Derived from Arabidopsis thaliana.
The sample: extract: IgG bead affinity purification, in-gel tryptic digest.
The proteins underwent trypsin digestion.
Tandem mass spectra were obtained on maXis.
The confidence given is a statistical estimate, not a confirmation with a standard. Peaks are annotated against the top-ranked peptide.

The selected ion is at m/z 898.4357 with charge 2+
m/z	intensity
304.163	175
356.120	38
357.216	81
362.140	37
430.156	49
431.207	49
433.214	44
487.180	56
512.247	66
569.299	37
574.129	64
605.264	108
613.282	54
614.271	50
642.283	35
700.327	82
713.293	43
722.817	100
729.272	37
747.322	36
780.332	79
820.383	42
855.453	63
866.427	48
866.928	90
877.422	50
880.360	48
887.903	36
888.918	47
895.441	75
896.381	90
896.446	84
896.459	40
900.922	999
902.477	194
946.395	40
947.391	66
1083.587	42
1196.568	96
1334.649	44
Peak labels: y4 (512.247), y6 +ST (700.327), y10 (1083.587), b3 +VM(ox)D (362.140), b6 +VHD (713.293)
Peptide: VM(ox)DVHDGKVVSTHEQV
Confidence: medium
Neutral mass: 1794.857 Da